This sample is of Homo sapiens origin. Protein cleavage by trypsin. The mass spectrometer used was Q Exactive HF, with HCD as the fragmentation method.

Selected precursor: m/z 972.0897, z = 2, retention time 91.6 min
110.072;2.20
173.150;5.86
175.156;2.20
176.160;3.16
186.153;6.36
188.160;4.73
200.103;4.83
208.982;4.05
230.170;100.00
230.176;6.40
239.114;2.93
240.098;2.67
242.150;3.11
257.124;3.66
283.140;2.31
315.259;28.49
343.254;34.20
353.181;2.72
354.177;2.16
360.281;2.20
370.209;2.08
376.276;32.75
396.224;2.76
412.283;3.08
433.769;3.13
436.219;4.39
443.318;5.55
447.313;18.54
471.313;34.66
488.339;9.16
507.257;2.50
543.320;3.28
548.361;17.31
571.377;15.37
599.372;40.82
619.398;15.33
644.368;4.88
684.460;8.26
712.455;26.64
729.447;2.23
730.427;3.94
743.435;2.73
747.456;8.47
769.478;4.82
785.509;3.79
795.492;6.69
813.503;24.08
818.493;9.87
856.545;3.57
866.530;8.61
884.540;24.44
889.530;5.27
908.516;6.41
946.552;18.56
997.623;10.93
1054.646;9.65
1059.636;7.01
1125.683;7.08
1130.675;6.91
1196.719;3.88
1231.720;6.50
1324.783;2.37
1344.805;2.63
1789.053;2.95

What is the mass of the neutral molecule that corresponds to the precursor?
1942.165 Da, i.e. (m/z − 1.00728) × 2.

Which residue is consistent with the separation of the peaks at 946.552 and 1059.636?
Measured gap 113.084 versus residue mass 113.084: a match to leucine or isoleucine (L/I).

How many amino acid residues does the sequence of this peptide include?
Length: 15 residues.

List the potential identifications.
[+229.1629]-IQQLTALGAAQATAK[+229.1629]
How sure: very strong, 99%

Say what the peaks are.
376.28,y1
447.31,y2
548.36,y3
619.40,y4
747.46,y5
818.49,y6
889.53,y7
946.55,y8
1059.64,y9
1130.68,y10
1231.72,y11
1344.81,y12
343.25,b1
471.31,b2
599.37,b3
712.46,b4
813.50,b5
884.54,b6
997.62,b7
1054.65,b8
1125.68,b9
1196.72,b10
1324.78,b11
729.45,y5-18
730.43,y5-17
795.49,b5-18
866.53,b6-18
315.26,a1
443.32,a2
571.38,a3
684.46,a4
785.51,a5
856.55,a6
200.10,int AQ
242.15,int QL
257.12,int QQ
370.21,int QQL
230.17,whole tag

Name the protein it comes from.
Prefoldin subunit 5 (PFDN5, Q99471), residues 139 to 153.

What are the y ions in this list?
y1, y2, y3, y4, y5, y6, y7, y8, y9, y10, y11 and y12.